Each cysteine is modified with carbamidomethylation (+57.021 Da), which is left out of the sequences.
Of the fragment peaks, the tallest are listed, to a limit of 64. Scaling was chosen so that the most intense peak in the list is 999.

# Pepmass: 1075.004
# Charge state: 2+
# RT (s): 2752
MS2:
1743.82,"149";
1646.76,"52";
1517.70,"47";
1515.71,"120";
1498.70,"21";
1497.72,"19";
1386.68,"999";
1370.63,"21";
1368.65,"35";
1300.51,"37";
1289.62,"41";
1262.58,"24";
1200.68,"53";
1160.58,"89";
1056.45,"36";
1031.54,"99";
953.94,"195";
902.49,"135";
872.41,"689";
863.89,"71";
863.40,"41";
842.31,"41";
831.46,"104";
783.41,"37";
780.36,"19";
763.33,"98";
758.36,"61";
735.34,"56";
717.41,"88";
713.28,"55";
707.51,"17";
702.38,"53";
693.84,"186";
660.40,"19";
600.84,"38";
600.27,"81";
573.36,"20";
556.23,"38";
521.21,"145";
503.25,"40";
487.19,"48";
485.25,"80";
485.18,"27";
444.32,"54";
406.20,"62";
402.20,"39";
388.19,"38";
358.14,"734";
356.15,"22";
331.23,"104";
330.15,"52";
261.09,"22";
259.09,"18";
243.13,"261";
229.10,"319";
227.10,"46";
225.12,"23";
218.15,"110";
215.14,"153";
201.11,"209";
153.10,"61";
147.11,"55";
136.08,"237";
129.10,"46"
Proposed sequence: ELYPMEPEEEANGSEILAK
Conf.: firm
Other possibilities: -
Modifications: none
Calculated monoisotopic mass: 2147.9933 Da
Cleavages seen: 17 of 18
Protein match: Proenkephalin-A (PENK, P01210)
Order taken from the database: E1-L2
Peak assignments: y1-18 129.10; imm(Y) 136.08; y1 147.11; int. PM-28 201.11; a2 215.14; y2 218.15; b2-18 225.12; int. EP 227.10; int. PM 229.10; b2 243.13; int. EE 259.09; int. ME 261.09; y3 331.23; int. EPE 356.15; int. PME 358.14; b3-18 388.19; b3 406.20; y4 444.32; b4-18 485.25; int. MEPE 487.19; b4 503.25; int. YPME 521.21; int. PEEEA 556.23; y5 573.36; y6 660.40; y13^2+ 693.84; int. PMEPEE 713.28; y7 717.41; a6 735.34; y14^2+ 758.36; b6 763.33; y8 831.46; y16-18^2+ 863.40; y16-17^2+ 863.89; y16^2+ 872.41; y9 902.49; y17^2+ 953.94; y10 1031.54; y11 1160.58; y12 1289.62; y13-18 1368.65; y13 1386.68; y14-18 1497.72; y14-17 1498.70; y14 1515.71; y15 1646.76; y16 1743.82

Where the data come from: The biological source of the sample is Homo sapiens. Precursors were fragmented using HCD.